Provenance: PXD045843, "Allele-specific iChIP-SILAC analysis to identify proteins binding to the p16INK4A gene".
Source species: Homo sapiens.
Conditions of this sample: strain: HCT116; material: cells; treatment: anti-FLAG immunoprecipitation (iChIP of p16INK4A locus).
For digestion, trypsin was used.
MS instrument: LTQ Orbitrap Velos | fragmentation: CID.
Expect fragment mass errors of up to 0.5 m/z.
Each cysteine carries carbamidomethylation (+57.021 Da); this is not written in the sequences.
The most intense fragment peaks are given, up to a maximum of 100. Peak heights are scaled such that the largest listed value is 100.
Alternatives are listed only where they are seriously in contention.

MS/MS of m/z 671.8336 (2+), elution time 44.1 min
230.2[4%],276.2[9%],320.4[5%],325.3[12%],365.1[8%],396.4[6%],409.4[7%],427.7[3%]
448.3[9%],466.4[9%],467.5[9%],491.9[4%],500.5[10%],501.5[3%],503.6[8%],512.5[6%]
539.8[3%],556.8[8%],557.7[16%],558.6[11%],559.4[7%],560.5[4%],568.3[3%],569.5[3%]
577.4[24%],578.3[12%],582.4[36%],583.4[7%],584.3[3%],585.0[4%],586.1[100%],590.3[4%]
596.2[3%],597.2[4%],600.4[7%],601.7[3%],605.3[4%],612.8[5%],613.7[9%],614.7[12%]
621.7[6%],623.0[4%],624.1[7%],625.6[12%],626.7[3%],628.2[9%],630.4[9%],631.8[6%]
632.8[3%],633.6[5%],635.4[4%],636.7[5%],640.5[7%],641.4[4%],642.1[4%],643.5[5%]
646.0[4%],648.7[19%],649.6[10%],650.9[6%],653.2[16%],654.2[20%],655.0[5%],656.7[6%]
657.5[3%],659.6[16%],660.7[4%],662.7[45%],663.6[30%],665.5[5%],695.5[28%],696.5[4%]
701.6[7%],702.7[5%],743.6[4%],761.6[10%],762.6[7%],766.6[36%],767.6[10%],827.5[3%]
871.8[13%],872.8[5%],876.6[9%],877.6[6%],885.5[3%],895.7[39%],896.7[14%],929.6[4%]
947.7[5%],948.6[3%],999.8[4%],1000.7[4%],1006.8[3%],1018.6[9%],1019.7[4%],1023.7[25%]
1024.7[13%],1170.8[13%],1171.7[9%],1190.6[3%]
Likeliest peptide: TAFQEALDAAGDK[Label:13C(6)]
Reliability: very strong, 99%
Other contenders: n/a
Mods: a heavy SILAC label on K13
Chemical formula: C51[13C]6H89N15O22
Calculated mass: 1341.6508 Da
Bond coverage: 10 of 12
Source protein: Thioredoxin (TXN, P10599)
Protein positions: 9-21
Protein's organism: Homo sapiens
Order not fixed by the main ion series: T1-A2, G11-D12
Annotation: b3 320.4, y3 325.3, y4 396.4, b4 or y9++ 448.3, b5 577.4, b5 iso1 578.3, y6 582.4, y6 iso1 583.4, y11++ 586.1, b6-H2O 630.4, parent-H2O++ 662.7, y7 695.5, y7 iso1 696.5, b7-H2O 743.6, b7 761.6, y8 766.6, y8 iso1 767.6, b8 876.6, y9 895.7, y9 iso1 896.7, b9-H2O 929.6, b9 947.7, b9 iso1 948.6, b10 1018.6, b10 iso1 1019.7, y10 1023.7, y10 iso1 1024.7, y11 1170.8, y11 iso1 1171.7, b12 1190.6